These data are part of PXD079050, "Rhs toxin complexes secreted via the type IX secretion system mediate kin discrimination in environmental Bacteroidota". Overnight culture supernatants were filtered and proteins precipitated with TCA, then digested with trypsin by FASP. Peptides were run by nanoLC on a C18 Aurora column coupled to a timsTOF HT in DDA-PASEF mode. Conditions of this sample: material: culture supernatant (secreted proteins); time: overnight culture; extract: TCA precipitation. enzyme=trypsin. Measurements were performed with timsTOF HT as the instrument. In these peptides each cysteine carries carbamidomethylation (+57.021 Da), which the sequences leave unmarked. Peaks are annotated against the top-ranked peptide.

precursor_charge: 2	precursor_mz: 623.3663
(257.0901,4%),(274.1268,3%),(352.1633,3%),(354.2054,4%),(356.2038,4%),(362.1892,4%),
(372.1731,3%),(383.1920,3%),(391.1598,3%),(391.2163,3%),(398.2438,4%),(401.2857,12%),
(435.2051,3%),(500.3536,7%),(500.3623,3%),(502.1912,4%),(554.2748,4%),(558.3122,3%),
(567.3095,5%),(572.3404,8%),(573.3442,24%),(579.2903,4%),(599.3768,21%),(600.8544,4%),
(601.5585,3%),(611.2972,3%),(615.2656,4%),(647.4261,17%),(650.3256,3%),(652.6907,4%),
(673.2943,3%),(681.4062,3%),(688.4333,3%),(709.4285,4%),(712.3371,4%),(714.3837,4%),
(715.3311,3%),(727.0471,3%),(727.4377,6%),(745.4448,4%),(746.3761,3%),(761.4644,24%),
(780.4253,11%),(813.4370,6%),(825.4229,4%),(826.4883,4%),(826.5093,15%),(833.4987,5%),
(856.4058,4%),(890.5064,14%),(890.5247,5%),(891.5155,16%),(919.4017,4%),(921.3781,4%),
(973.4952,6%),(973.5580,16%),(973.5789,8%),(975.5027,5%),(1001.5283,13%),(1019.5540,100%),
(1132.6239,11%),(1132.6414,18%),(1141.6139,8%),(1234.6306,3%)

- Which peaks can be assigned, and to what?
  401.2857  y3 +ILR
500.3536  y4 +V
647.4261  y5 +F
761.4644  y6 +N
890.5064  y7 +E
1019.5540  y8 +E
1132.6414  y9 +I
746.3761  b6
1001.5283  y8-18
558.3122  y9-17^2
391.1598  int ENF

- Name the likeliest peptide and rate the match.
  IIEENFVILR (0.99)

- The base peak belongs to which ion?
  At m/z 1019.5540: y8, corresponding to the last 8 residues (EENFVILR), charge 1+.

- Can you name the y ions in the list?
  y3, y4, y5, y6, y7, y8 and y9.

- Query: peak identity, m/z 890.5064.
  The peak at m/z 890.5064 is the ion y7, which here means the last 7 residues (ENFVILR), charge 1+.

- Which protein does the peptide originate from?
  Histidine ammonia-lyase (hutH, A0A3M7LDX7), residues 455 to 464.